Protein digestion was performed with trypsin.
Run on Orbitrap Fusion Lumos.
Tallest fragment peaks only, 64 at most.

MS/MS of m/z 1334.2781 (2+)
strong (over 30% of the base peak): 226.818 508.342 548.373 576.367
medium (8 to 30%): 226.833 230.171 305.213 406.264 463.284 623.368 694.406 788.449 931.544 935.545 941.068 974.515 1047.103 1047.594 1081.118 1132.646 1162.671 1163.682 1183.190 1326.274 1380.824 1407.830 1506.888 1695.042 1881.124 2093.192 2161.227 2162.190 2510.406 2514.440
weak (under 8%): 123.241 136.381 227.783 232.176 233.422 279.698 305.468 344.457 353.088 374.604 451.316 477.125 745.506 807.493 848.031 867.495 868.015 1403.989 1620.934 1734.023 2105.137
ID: (tmtpro)-TGIPDADK(tmtpro)VNIQIADGK(tmtpro) [0.99]
Molecular formula: C99[13C]21H202N24[15N]6O36
Theoretical neutral mass: 2666.5425 Da
Precursor mass error: -0.3 ppm
Matched intensity: 42%
Bonds covered: 12 of 16
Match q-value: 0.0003
Peak annotations: 451.316 [y1], 508.342 [y2], 623.368 [y3], 694.406 [y4], 807.493 [y5], 935.545 [y6], 1162.671 [y8], 406.264 [b1], 463.284 [b2], 576.367 [b3], 788.449 [b5], 974.515 [b7], 931.544 [y12-H2O++], 548.373 [a3], 305.213 [cleaved tag], 1163.682 [y8 13C]